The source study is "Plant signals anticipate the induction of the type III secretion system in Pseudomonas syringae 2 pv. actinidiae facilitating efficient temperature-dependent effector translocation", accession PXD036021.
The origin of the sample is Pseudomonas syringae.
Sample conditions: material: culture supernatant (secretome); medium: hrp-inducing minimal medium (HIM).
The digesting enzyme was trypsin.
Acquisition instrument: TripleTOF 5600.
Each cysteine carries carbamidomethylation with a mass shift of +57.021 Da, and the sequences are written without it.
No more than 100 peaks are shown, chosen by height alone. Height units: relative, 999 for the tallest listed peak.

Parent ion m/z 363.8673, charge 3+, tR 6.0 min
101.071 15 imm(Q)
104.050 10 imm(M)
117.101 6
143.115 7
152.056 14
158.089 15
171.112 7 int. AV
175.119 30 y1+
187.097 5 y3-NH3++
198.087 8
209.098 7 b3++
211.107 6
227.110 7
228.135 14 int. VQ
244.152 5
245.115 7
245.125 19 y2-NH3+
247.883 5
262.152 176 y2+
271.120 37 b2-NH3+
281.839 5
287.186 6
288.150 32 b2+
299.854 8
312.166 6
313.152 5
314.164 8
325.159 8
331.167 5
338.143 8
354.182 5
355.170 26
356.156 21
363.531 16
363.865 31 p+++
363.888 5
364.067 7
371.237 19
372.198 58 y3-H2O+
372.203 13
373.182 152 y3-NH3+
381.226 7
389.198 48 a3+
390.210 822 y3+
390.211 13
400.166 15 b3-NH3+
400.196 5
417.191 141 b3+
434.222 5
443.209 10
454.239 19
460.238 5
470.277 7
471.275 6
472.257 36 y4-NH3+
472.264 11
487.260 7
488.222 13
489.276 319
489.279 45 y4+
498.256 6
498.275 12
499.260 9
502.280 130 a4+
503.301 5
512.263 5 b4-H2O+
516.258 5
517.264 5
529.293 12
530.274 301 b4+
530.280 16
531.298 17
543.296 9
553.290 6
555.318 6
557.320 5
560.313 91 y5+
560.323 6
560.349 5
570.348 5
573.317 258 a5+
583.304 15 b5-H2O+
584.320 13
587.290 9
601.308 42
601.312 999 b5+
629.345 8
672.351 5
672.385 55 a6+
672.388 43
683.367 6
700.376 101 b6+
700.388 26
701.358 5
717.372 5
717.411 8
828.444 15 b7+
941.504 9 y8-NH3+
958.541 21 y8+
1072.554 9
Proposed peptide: MRELAVQSR
Estimated confidence: 0.99
Elemental formula: C44H80N16O14S
Cleavages seen: 8 of 8
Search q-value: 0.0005
Neutral mass: 1088.580 Da